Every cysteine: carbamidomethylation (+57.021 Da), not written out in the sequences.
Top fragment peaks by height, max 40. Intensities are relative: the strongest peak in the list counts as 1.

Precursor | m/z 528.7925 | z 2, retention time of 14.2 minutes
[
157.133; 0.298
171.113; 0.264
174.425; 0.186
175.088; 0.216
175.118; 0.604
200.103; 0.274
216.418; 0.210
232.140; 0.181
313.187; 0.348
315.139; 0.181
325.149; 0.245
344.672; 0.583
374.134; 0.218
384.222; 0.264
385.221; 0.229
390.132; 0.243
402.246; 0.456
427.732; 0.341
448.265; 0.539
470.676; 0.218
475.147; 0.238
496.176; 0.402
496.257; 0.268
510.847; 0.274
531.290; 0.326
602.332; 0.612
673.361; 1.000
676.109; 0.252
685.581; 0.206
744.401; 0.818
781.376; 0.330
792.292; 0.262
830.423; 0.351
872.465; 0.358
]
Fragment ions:
673.361  y7
744.401  y8
602.332  y6
175.118  y1
402.246  y4
872.465  y9
313.187  b3
427.732  y9-H2O++
531.290  y5
157.133  a2
200.103  internal-AQ
171.113  internal-AV
384.222  b4
385.221  y4-NH3
Best match: LAQAAAEGAVR - secure
Elemental formula: C44H77N15O15 | Bond coverage: 7 of 10 | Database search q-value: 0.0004 | Measured neutral mass: 1055.570 Da | Residues whose order the peaks leave open: L1-A2, G8-V10

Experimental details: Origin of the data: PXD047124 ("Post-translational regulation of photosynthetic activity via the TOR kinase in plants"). The sample is from Nicotiana benthamiana. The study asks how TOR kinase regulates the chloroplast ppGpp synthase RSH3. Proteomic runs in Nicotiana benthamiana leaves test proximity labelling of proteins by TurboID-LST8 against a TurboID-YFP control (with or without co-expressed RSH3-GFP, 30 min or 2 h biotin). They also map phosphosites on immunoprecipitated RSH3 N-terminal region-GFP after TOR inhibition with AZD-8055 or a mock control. The sample: material: leaf; treatment: biotin labelling; time: 30 min; extract: streptavidin enrichment of biotinylated proteins. Digestion was done with trypsin. Spectra from Q Exactive, fragmentation method HCD.